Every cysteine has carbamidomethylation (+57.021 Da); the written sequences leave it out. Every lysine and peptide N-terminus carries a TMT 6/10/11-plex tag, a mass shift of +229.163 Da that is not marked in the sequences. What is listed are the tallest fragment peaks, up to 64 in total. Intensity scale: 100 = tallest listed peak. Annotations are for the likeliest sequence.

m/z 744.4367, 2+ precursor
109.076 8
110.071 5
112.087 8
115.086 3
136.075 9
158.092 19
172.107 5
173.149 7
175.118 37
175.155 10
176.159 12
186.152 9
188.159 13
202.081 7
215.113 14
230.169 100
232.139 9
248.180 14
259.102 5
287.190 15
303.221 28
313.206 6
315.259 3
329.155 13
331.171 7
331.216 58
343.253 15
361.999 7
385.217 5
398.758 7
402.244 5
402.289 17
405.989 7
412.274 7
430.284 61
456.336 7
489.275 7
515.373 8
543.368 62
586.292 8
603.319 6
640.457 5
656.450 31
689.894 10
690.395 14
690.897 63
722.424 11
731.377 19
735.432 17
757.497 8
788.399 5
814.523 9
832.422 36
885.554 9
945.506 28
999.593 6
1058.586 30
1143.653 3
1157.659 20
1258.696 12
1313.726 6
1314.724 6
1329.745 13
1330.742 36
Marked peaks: 175.118 = y1 +R, 232.139 = y2 +G, 402.244 = y4 +GL, 489.275 = y5 +S, 603.319 = y6 +N, 731.377 = y8 +GA, 832.422 = y9 +T, 945.506 = y10 +I, 1058.586 = y11 +L, 1157.659 = y12 +V, 331.216 = b1 +T, 430.284 = b2 +V, 543.368 = b3 +L, 656.450 = b4 +I, 757.497 = b5 +T, 814.523 = b6 +G, 885.554 = b7 +A, 999.593 = b8 +N, 1143.653 = b10 +SG, 158.092 = y1-NH3, 215.113 = y2-NH3, 385.217 = y4-NH3, 586.292 = y6-NH3, 412.274 = b2-H2O, 303.221 = a1, 402.289 = a2, 515.373 = a3, 735.432 = precursor-H2O²⁺, 202.081 = int(NS), 259.102 = int(NSG), 112.087 = immonium R-NH3, 230.169 = whole tag
Possible sequences:
1. TVLITGANSGLGR [0.99]
Share of listed intensity explained: 65%
Bonds covered: 12 of 12
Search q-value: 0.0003
Protein: Retinol dehydrogenase 14 (Rdh14, Q9ERI6)
Species: Mus musculus
Neutral mass: 1486.859 Da

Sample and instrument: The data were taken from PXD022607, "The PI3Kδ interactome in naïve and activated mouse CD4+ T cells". Organism: Mus musculus. Experimental condition: material: CD4+ T cell blasts; extract: streptavidin affinity purification; mixed: p110δ-AviTag vs control pull-down, unstimulated vs TCR-stimulated. Digestion protease: trypsin. These are HCD spectra acquired on Q Exactive Plus.